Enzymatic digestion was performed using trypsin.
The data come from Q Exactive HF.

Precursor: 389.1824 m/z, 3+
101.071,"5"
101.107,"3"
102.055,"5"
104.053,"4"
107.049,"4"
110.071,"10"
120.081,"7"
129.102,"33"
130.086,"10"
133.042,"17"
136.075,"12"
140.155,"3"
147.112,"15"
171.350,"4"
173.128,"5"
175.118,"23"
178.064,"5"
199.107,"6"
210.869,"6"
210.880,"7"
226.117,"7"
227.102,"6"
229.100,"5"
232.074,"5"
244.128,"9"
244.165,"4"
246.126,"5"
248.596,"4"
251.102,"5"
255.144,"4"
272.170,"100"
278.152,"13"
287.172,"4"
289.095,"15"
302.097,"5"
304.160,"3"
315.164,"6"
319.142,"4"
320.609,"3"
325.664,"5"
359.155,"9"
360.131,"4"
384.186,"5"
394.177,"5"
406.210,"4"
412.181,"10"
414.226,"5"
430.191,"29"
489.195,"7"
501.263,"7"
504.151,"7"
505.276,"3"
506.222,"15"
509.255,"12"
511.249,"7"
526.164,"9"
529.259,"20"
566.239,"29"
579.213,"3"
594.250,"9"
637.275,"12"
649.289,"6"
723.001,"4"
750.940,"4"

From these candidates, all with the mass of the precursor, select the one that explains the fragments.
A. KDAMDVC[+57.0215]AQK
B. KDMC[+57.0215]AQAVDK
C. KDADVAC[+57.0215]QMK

C.

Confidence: 0.99
Ion assignments: 147.112 (y1), 278.152 (y2), 406.210 (y3), 566.239 (y4), 637.275 (y5), 319.142 (y5++), 244.128 (b2), 315.164 (b3), 430.191 (b4), 529.259 (b5), 129.102 (y1-H2O), 130.086 (y1-NH3), 226.117 (b2-H2O), 227.102 (b2-NH3), 412.181 (b4-H2O), 511.249 (b5-H2O), 101.107 (a1), 287.172 (a3), 501.263 (a5), 302.097 (internal DAD), 360.131 (internal AC[+57.0215]Q), 101.071 (imm(Q)), 104.053 (imm(M)), 133.042 (imm(C(cam)))